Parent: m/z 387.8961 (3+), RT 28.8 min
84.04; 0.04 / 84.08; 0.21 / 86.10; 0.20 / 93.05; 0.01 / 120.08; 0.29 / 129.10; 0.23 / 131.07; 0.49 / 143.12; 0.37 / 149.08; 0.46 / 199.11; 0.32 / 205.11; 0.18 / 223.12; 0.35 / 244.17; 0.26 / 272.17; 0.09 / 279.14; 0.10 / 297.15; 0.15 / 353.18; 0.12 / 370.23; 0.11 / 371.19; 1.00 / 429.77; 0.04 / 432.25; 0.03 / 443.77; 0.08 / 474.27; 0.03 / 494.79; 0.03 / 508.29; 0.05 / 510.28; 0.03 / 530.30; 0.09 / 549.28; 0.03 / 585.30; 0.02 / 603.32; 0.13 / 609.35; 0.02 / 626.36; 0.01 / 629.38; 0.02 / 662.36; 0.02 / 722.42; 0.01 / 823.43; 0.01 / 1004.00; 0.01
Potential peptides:
1) KRVNQIFEK 90%
Formula: C52H88N16O14 | Intensity explained: 22% | Bond coverage: 4 of 8 | Protein: non-specific serine/threonine protein kinase (PF3D7_1247500, Q8I4V7) | Protein positions: 311-319 | Taxon: Plasmodium falciparum | Observed mass: 1160.666 Da
Matched peaks: 120.08: immonium F; 129.10: y1-H2O; 84.08: immonium K-NH3; 86.10: immonium L/I; 370.23: b6²⁺; 443.77: b7²⁺; 508.29: b8²⁺; 84.04: immonium E-H2O; 609.35: b5-NH3; 626.36: b5; 722.42: b6-NH3

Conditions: Species: Plasmodium falciparum 3D7. Experimental condition: strain: 3D7. The peptides result from digestion with trypsin. Measured on Q Exactive HF-X (HCD).